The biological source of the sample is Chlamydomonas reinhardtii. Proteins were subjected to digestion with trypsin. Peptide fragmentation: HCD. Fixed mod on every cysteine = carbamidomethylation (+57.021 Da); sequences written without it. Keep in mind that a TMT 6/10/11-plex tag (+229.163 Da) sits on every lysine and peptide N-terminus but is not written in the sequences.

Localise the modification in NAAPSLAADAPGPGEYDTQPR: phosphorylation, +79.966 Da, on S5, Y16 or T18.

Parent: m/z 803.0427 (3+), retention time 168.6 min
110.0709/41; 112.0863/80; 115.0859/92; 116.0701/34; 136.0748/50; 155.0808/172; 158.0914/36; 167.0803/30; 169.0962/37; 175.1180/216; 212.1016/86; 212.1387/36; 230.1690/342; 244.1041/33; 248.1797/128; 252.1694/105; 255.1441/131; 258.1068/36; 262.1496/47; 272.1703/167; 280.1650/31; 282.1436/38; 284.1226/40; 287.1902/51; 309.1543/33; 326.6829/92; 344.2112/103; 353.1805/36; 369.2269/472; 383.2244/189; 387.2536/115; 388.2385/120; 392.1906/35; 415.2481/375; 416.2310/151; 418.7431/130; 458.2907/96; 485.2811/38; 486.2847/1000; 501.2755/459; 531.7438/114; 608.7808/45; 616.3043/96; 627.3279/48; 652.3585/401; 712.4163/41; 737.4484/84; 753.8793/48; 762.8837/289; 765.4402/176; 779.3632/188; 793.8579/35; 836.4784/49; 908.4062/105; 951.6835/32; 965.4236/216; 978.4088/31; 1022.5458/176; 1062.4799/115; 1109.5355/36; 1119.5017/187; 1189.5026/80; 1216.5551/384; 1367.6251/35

The residue carrying it is S5: NAAPS(+79.97)LAADAPGPGEYDTQPR. Fits S5, not Y16: y6 at 779.3632, y8 at 965.4236 and y11 at 1216.5551. A modification at S5 accounts for y4 at 501.2755, y8 at 965.4236 and y11 at 1216.5551, whereas one at T18 does not.

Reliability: almost certain
Assigned peaks: 112.09: immonium R-NH3, 136.07: immonium Y, 155.08: int. PG, 158.09: y1-NH3, 169.10: int. AP, 175.12: y1, 212.10: int. GPG, 230.17: intact tag, 255.14: y2-NH3, 258.11: int. AAD, 272.17: y2, 284.12: int. DAP, 309.15: int. PGPG, 344.21: b1, 387.25: a2, 415.25: b2, 458.29: a3, 486.28: b3, 501.28: y4, 531.74: y9^2, 608.78: y11^2, 616.30: y5, 652.36: b5-H3PO4, 765.44: b6-H3PO4, 779.36: y6, 836.48: b7-H3PO4, 908.41: y7, 965.42: y8, 1022.55: b9-H3PO4, 1062.48: y9, 1119.50: y10, 1216.56: y11